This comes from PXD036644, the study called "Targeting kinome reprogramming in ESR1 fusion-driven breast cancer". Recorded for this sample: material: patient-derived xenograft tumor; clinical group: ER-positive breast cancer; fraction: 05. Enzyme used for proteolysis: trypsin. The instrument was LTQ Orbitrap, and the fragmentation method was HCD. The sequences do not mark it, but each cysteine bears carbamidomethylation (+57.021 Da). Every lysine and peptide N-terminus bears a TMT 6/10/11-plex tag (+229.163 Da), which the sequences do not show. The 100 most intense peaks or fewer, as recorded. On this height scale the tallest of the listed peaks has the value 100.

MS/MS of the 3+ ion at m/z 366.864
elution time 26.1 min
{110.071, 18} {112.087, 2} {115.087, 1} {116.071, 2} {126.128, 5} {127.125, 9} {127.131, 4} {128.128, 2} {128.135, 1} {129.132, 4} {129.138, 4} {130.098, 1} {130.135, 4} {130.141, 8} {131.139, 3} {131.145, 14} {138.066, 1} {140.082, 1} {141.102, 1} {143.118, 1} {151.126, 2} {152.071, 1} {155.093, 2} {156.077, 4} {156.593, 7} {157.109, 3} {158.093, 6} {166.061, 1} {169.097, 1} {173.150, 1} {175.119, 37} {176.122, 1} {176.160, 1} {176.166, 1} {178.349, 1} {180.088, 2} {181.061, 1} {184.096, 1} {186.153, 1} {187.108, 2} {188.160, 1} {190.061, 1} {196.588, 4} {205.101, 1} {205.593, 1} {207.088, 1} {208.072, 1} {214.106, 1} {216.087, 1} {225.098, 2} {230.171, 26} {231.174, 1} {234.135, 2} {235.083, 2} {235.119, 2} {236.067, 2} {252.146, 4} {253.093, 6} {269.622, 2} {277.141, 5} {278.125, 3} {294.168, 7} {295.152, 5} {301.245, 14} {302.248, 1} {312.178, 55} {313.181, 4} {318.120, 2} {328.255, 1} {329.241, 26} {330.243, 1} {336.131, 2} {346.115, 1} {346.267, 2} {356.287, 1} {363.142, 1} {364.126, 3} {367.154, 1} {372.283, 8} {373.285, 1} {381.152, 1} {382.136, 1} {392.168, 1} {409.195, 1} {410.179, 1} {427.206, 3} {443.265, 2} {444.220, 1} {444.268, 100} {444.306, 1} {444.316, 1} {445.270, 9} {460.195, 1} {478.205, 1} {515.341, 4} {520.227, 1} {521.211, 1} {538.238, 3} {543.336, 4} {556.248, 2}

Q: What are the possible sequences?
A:
1. VDVEDHR	0.99

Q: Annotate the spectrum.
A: [(110.071, "Imm-H"), (112.087, "Imm-R-NH3"), (126.128, "reporter ion"), (127.125, "reporter ion"), (127.131, "reporter ion"), (128.128, "reporter ion"), (128.135, "reporter ion"), (129.132, "reporter ion"), (129.138, "reporter ion"), (130.135, "reporter ion"), (130.141, "reporter ion"), (131.139, "reporter ion"), (131.145, "reporter ion"), (156.593, "y2(2+)"), (157.109, "y1-H2O"), (158.093, "y1-NH3"), (175.119, "y1"), (176.122, "y1 isotope"), (205.101, "y3-H2O(2+)"), (205.593, "y3-NH3(2+)"), (214.106, "y3(2+)"), (225.098, "int(DH-CO)"), (230.171, "whole tag"), (231.174, "whole tag isotope"), (253.093, "int(DH)"), (269.622, "y4-H2O(2+)"), (294.168, "y2-H2O"), (295.152, "y2-NH3"), (301.245, "a1"), (302.248, "a1 isotope"), (312.178, "y2"), (313.181, "y2 isotope"), (329.241, "b1"), (330.243, "b1 isotope"), (364.126, "int(EDH-H2O)"), (382.136, "int(EDH)"), (409.195, "y3-H2O"), (410.179, "y3-NH3"), (427.206, "y3"), (444.268, "b2"), (445.270, "b2 isotope"), (515.341, "a3"), (538.238, "y4-H2O"), (543.336, "b3"), (556.248, "y4")]

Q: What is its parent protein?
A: C-type lectin domain family 10 member A (Clec10a, P49300, Mus musculus), residues 102 to 108 (not unique: other genes encoding it, 2).

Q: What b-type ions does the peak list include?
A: b1, b2 and b3.

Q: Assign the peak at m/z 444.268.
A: The peak at m/z 444.268 is assigned to b2, which represents the first 2 residues (VD), charge 1+.